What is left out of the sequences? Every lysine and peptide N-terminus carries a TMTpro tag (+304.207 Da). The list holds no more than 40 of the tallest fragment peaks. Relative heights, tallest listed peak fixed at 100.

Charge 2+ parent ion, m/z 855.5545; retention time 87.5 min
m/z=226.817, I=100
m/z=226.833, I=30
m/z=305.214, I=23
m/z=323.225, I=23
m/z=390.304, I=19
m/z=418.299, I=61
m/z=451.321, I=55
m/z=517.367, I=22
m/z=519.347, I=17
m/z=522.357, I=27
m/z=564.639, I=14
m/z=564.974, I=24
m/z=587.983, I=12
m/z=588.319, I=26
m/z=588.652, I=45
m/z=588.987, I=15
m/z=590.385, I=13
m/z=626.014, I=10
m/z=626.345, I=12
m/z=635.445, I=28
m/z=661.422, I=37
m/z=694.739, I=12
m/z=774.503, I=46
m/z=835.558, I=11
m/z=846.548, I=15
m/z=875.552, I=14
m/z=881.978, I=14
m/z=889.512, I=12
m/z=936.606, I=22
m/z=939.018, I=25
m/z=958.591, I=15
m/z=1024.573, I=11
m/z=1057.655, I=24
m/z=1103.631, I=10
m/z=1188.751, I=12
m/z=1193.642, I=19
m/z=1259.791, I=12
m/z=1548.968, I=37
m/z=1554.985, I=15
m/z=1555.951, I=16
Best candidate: LTAAITTVLAK
Conf.: 0.99
Not ruled out: none
Chemical formula: C66[13C]14H142N14[15N]4O21; Mass error: -0.2 ppm; Intensity explained: 47%; Bond coverage: 9 of 10; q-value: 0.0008; Observed mass: 1709.094 Da; Peptide ends: one end was not made by the enzyme; Residues whose order the peaks leave open: T7-V8
Annotated peaks: cleaved tag = 305.214, a1 = 390.304, b1 = 418.299, y1 = 451.321, b2 = 519.347, y2 = 522.357, b3 = 590.385, y3 = 635.445, b4 = 661.422, b5 = 774.503, y5 = 835.558, precursor-H2O++ = 846.548, b6 = 875.552, y6 = 936.606, b7-H2O = 958.591, b8-H2O = 1057.655, b9 = 1188.751, b10 = 1259.791

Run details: Digestion enzyme: trypsin. Tandem mass spectra were obtained on Orbitrap Fusion Lumos.